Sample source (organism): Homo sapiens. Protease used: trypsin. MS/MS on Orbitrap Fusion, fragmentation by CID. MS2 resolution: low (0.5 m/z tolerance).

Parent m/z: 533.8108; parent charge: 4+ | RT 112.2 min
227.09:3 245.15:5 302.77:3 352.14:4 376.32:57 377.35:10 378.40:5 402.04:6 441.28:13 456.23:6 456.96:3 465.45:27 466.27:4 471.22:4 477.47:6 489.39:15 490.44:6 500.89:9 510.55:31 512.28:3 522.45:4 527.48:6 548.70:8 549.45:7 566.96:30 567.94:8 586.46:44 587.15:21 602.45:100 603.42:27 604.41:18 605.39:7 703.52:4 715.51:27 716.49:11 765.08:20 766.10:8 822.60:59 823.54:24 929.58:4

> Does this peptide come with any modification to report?
Yes, it bears a TMT 6/10/11-plex tag on the N-terminus, a TMT 6/10/11-plex tag on K6 and a TMT 6/10/11-plex tag on K13.

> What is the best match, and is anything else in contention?
1. [+229.1629]-MEGDLK[+229.1629]APEVDIK[+229.1629] | 99%

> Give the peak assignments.
376.32 (y1), 489.39 (y2), 245.15 (y2++), 302.77 (y3++), 703.52 (y4), 929.58 (y6), 465.45 (y6++), 500.89 (y7++), 548.70 (y11+++), 566.96 (b6++), 602.45 (b7++), 715.51 (b9++), 765.08 (b10++), 377.35 (y1 iso1)

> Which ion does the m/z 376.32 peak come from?
The peak at m/z 376.32 belongs to y1, i.e. the last residue (K), charge 1+.

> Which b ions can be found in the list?
b6, b7, b9 and b10.

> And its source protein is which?
Neuroblast differentiation-associated protein AHNAK (AHNAK, Q09666), residues 4026 to 4038.